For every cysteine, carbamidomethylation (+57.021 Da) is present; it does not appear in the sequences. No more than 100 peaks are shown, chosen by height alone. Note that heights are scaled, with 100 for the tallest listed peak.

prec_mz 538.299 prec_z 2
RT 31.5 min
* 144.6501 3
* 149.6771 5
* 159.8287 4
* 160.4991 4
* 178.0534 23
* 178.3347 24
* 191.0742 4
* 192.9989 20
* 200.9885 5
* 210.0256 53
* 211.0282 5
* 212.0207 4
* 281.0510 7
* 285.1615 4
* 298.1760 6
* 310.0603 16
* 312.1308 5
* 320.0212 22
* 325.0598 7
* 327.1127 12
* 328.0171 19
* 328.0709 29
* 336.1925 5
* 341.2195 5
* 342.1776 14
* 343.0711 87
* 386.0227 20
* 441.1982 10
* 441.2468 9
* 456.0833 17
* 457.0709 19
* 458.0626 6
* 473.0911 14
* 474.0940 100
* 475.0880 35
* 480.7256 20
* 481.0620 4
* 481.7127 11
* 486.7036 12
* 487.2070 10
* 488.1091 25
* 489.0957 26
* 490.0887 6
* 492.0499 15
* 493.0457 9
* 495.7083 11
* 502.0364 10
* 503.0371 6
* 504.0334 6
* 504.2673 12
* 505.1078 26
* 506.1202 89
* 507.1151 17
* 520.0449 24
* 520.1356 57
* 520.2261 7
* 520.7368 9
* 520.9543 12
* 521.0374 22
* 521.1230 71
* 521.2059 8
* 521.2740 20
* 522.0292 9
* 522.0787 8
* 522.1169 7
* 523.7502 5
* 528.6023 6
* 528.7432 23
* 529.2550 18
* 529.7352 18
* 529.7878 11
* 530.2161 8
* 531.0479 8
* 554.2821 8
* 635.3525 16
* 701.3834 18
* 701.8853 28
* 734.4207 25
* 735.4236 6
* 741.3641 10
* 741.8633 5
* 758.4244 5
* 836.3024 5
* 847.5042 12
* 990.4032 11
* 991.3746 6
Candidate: NNLVNFLNK (strong)
Mods: none
Theoretical neutral mass: 1074.5822 Da
Intensity explained: 6%
Bond coverage: 3 of 8
Precursor neutral mass: 1074.583 Da
Peaks accounted for: 342.1776 b3; 441.2468 b4; 529.7878 precursor-NH3²⁺; 635.3525 y5; 734.4207 y6; 735.4236 y6 iso1; 847.5042 y7

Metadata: The sample was obtained from Staphylococcus aureus. Conditions of this sample: strain: USA300 JE2; material: cells; medium: tryptic soy agar with 100 mM MgCl2; time: 24 h growth; extract: streptavidin enrichment of probe-labelled proteins. Protease used: trypsin. For these measurements the instrument was LTQ Orbitrap and fragmentation was done by CID.